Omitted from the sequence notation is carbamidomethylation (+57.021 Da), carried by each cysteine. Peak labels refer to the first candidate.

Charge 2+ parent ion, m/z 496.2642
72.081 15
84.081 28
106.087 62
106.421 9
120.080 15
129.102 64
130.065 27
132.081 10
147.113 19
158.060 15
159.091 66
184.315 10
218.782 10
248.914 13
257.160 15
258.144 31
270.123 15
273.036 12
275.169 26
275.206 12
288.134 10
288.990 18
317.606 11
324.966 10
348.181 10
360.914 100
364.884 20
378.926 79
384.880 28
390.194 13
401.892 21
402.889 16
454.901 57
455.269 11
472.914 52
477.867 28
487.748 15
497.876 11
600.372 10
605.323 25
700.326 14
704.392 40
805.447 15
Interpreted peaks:
immonium V	72.081
immonium K-NH3	84.081
y1-H2O	129.102
y1	147.113
immonium W	159.091
y2-H2O	257.160
y2-NH3	258.144
b2-H2O	270.123
y2	275.169
b2	288.134
y3	390.194
precursor-NH3 2+	487.748
y5	605.323
b6-NH3	700.326
y6	704.392
y7	805.447
Sequences that fit:
1) WTVSKDQK, 0.99
Mods: none; Elemental formula: C44H70N12O14; Precursor error: +0.4 ppm; Intensity explained: 38%; Cleavages seen: 6 of 7; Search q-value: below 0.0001; Protein match: Dipeptide ABC transporter (Dipeptide-binding lipoprotein) (BATR1942_04165, A0ABM5LVM4); Protein's organism: Bacillus atrophaeus; Measured neutral mass: 990.514 Da

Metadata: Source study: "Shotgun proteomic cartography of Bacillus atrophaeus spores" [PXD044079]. Source species: Bacillus atrophaeus ATCC 9372. The protease here was trypsin. Source instrument: Q Exactive HF.